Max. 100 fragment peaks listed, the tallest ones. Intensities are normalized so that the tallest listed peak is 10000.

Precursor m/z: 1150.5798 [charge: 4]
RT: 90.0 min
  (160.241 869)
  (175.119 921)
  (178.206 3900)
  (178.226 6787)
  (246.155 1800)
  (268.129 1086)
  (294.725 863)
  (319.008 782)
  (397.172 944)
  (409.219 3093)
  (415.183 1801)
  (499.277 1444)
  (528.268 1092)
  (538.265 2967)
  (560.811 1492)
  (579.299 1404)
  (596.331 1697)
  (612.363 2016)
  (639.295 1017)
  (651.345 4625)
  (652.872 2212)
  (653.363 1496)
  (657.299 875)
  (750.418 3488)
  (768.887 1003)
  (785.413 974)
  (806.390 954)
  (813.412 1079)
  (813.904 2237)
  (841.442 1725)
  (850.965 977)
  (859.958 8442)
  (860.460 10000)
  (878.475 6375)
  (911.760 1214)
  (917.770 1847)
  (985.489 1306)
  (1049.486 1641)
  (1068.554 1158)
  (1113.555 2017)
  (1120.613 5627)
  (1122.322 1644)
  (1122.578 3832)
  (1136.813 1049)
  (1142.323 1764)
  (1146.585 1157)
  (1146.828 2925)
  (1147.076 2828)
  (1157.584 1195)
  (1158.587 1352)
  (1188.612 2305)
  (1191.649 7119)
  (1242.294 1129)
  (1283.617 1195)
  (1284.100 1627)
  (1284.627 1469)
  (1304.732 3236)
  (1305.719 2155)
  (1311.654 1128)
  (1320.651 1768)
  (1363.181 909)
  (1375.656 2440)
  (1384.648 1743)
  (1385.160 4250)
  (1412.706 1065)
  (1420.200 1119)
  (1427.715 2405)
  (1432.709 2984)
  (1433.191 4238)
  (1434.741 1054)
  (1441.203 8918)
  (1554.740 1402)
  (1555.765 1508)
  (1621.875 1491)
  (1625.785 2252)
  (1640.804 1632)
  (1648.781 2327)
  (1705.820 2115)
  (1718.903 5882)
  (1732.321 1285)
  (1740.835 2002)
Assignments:
m/z 175.119: y1
m/z 246.155: y2
m/z 409.219: y3
m/z 538.265: y4
m/z 651.345: y5
m/z 750.418: y6
m/z 878.475: y7
m/z 1120.613: y8
m/z 560.811: y8++
m/z 1191.649: y9
m/z 596.331: y9++
m/z 1304.732: y10
m/z 652.872: y10++
m/z 1621.875: y13
m/z 1718.903: y14
m/z 859.958: y14++
m/z 499.277: b4
m/z 612.363: b5
m/z 1157.584: b10
m/z 579.299: b10++
m/z 1320.651: b11
m/z 1554.740: b13
m/z 1625.785: b14
m/z 813.412: b14++
m/z 1283.617: b22++
m/z 1384.648: b24++
m/z 1441.203: b25++
m/z 860.460: y7-H2O
m/z 850.965: y14-H2O++
m/z 768.887: b13-H2O++
m/z 1375.656: b24-H2O++
m/z 1432.709: b25-NH3++
m/z 415.183: int PSTE
m/z 528.268: int PSTEL
m/z 1158.587: b10 M+1
m/z 1385.160: b24++ M+1
Top candidate: RGWVLGPNNYYSFASQQQKPEDTTIPSTELAK(+114.04)QVIEYAR [high]
Elemental formula: C205H312N56O65
Monoisotopic mass: 4598.2830 Da
Mass error: +1.5 ppm
Explained intensity: 58%
Bond coverage: 20 of 38
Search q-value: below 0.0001
Residues the ladder does not order: R1-V4, G6-Y10, S12-F13, S15-D22, S27-E29

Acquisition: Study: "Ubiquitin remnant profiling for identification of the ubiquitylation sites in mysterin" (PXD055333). Origin (species): Homo sapiens. Conditions of this sample: strain: HEK293T; material: cells; genotype: mysterin wild type overexpression; extract: K-ε-GG ubiquitin remnant peptide enrichment. Digested with trypsin. Acquired on Orbitrap Fusion Lumos with HCD.